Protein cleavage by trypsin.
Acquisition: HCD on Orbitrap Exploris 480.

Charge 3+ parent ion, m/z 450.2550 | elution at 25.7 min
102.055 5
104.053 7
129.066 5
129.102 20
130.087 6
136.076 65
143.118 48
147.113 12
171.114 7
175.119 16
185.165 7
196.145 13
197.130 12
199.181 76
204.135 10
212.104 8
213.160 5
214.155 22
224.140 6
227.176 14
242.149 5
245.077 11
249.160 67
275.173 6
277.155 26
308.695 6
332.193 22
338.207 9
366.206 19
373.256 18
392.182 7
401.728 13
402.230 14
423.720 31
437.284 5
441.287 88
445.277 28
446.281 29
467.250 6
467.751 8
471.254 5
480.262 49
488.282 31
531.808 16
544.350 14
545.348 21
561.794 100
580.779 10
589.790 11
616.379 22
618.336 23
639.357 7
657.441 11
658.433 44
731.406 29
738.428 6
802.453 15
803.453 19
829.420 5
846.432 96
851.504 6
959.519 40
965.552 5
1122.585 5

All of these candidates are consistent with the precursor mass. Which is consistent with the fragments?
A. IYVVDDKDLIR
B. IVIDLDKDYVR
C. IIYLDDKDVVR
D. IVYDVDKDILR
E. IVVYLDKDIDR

Answer: C

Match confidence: 99%
Fragment annotation: {"561.79": "y9(2+)", "846.43": "y7", "199.18": "a2", "249.16": "int IY-28", "136.08": "Y immonium", "480.26": "y8(2+)", "959.52": "y8", "488.28": "y4", "423.72": "y7(2+)", "731.41": "y6", "277.16": "int IY", "618.34": "y10(2+)", "616.38": "y5", "366.21": "y6(2+)", "373.26": "y3", "175.12": "y1", "227.18": "b2", "392.18": "int YLD", "308.70": "y5(2+)", "1122.59": "y9", "471.25": "y4-17"}
Likely also present: QILVLGAGK, charge 2, m/z 449.79; its peaks: y1 147.11, y2 204.14, b2 242.15, y3 275.17, y4 332.19, y5 445.28, y6 544.35